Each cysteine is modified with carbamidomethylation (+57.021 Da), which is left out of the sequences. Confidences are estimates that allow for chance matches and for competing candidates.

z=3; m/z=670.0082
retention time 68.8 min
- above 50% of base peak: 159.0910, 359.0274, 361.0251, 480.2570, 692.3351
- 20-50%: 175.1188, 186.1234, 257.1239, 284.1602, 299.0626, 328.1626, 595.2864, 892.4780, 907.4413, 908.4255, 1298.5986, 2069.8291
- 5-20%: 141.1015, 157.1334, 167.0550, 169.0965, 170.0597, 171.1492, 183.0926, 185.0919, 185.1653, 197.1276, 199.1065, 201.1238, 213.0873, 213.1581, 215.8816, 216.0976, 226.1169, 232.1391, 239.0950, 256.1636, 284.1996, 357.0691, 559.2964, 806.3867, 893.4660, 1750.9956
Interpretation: GAQAAIVVYDITNPDTFGR, 99%
Calculated monoisotopic mass: 2007.0062 Da
Explained intensity: 34%
Cleavages seen: 10 of 18
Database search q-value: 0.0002
Measured neutral mass: 2007.003 Da
Stretches of unproven order: G1-Q3, A5-V8, Y9-I11, T16-F17
Peak assignments: 175.12 [y(1)+], 232.14 [y(2)+], 480.26 [y(4)+], 595.29 [y(5)+], 692.34 [y(6)+], 806.39 [y(7)+], 907.44 [y(8)+], 1298.60 [y(11)+], 257.12 [b(3)+], 328.16 [b(4)+], 256.16 [int AAI]

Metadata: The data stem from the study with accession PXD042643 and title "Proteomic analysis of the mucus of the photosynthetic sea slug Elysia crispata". Species: Elysia crispata. Conditions of this sample: material: mucus; time: adult. Protein digestion was performed with trypsin. Instrument: Q Exactive, HCD.